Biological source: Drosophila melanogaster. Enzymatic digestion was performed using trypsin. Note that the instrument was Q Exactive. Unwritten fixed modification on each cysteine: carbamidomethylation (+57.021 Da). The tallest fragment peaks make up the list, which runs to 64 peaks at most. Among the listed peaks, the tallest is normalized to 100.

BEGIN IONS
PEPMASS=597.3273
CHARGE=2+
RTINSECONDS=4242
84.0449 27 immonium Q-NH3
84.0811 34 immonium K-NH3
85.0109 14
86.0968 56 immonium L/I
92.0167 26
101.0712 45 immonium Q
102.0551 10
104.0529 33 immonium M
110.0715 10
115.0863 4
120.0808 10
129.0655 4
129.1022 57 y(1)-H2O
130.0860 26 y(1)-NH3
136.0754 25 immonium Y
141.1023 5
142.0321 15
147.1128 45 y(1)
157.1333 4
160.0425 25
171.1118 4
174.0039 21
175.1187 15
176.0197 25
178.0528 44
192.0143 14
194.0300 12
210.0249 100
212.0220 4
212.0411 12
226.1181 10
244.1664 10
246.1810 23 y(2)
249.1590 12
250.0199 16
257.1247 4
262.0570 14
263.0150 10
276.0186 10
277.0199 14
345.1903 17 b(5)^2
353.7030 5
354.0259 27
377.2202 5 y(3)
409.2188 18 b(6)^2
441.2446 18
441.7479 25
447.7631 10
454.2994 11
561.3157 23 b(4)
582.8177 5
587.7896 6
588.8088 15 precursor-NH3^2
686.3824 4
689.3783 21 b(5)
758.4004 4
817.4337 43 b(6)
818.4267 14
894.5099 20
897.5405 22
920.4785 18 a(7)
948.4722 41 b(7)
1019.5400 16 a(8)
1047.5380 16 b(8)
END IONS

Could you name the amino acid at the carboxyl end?
Lysine (K).

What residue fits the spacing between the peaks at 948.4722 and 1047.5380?
Peak-to-peak difference 99.0658; matches valine (V), residue mass 99.0684.

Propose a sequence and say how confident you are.
RQYLQQMVK, probability 0.98